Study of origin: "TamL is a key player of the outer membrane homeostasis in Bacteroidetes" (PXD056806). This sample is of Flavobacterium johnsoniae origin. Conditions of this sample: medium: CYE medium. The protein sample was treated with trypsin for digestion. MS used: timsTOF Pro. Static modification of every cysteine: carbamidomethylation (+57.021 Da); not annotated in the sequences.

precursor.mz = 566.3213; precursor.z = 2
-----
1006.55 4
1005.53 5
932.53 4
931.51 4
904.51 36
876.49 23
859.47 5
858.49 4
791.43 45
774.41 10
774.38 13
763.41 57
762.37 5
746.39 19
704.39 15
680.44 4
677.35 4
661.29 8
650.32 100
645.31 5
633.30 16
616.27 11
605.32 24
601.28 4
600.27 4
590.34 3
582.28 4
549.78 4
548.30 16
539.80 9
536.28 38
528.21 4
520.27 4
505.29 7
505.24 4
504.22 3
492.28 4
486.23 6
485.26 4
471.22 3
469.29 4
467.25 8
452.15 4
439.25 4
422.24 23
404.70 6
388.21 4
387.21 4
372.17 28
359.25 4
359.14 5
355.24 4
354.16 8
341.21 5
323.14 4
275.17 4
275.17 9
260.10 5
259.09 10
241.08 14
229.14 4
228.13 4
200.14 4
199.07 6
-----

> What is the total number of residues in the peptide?
It has 11 residues.

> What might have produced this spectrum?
{"NLLSVGSQSVK": "99%"}

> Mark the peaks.
a2 200.14, b2 228.13, b3 341.21, y8-18^2+ 387.21, y5 548.30, y6 605.32, y7 704.39, y8-17 774.41, y8 791.43, y9 904.51

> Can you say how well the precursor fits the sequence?
theoretical_mz=566.3220; error=-1.3 ppm.

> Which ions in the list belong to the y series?
y5, y6, y7, y8 and y9.

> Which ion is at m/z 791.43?
m/z 791.43 represents y8, namely the last 8 residues (SVGSQSVK), charge 1+.